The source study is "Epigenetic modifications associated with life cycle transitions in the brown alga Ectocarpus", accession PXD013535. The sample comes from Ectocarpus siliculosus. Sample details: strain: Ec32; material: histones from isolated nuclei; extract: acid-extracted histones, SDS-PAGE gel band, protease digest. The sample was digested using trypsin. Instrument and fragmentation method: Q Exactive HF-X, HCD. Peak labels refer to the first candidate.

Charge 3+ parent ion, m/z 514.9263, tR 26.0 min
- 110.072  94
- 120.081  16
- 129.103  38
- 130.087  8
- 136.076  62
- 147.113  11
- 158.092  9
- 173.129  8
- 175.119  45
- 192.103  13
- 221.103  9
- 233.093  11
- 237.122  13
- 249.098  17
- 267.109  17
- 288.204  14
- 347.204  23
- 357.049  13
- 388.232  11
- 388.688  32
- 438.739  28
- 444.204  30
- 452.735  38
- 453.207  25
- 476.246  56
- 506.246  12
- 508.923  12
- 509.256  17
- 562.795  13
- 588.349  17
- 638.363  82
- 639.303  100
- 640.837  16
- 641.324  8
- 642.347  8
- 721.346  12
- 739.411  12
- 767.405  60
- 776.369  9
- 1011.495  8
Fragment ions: 175.119 y1, 347.204 y3, 476.246 y4, 776.369 y6, 388.688 y6^2, 453.207 y7^2, 638.363 b6, 767.405 b7, 452.735 b8^2, 158.092 y1-17, 444.204 y7-18^2, 739.411 a7, 508.923 precursor-18^3, 509.256 precursor-17^3, 249.098 int EH-18, 267.109 int EH, 110.072 H immonium, 136.076 Y immonium
Rank 1: PRVIGDEHYETAR
Confidence: 99%
Precursor error: -1.0 ppm
Bonds covered: 6 of 12
Precursor neutral mass: 1541.757 Da
Residues whose order the peaks leave open: P1-D6, T11-A12